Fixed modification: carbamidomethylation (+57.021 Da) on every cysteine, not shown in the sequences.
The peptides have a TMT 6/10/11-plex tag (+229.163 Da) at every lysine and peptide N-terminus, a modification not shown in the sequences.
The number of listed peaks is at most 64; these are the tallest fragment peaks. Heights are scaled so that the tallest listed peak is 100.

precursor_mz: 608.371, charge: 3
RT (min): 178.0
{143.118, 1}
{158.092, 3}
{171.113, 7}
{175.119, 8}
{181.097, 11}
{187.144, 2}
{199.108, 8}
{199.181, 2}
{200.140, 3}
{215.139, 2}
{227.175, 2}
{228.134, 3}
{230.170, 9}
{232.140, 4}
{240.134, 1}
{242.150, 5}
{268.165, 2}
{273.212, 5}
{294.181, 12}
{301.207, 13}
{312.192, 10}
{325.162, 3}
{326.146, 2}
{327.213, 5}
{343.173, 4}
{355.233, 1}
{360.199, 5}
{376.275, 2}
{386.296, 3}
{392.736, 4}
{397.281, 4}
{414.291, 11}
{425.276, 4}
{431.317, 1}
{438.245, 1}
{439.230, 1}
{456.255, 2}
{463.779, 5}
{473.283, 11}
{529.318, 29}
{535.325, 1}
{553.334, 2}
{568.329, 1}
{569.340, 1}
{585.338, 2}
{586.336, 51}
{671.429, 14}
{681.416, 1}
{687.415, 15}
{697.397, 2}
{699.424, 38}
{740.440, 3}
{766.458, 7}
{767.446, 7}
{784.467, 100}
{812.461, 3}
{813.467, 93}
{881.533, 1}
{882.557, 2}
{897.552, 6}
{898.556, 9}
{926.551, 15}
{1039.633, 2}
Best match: AIDGLNLLPTLLQGR 0.99
PTMs: only the fixed ones; Calculated mass: 1822.0879 Da; Matched intensity: 93%; Bonds covered: 13 of 14; From protein: N-acetylgalactosamine-6-sulfatase (GALNS, P34059); Location: 362-376
Fragment ions:
y7: 784.467
b6: 813.467
b4: 586.336
b5: 699.424
b3: 529.318
y6: 687.415
b7: 926.551
a5: 671.429
b1: 301.207
int. LPT-H2O: 294.181
y4: 473.283
int. PT-H2O: 181.097
b2: 414.291
int. LPT: 312.192
a7: 898.556
tag ion: 230.170
int. PT: 199.108
y1: 175.119
y7-NH3: 767.446
int. GL: 171.113
y7-H2O: 766.458
y8: 897.552
y3: 360.199
a1: 273.212
int. LQ: 242.150
y2: 232.140
y7²⁺: 392.736
y3-NH3: 343.173
int. LLPT: 425.276
int. LN: 228.134
a2: 386.296
y1-NH3: 158.092
int. LN-CO: 200.140
int. TL: 215.139
int. LL-CO: 199.181
int. TL-CO: 187.144
int. PTLLQ: 553.334
int. LL: 227.175
b8: 1039.633
y4-NH3: 456.255
b5-H2O: 681.416
int. GL-CO: 143.118
int. LLQ: 355.233
b4-H2O: 568.329
y5-NH3: 569.340

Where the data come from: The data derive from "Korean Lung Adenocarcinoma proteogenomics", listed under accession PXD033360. The sample derives from Homo sapiens. Recorded for this sample: material: lung tissue; clinical group: never-smoker lung adenocarcinoma without EGFR or ALK alteration; extract: tryptic peptides, high-pH reversed-phase fraction, global proteome; fraction: 1. The protease here was trypsin. The instrument was Q Exactive, and the fragmentation method was HCD.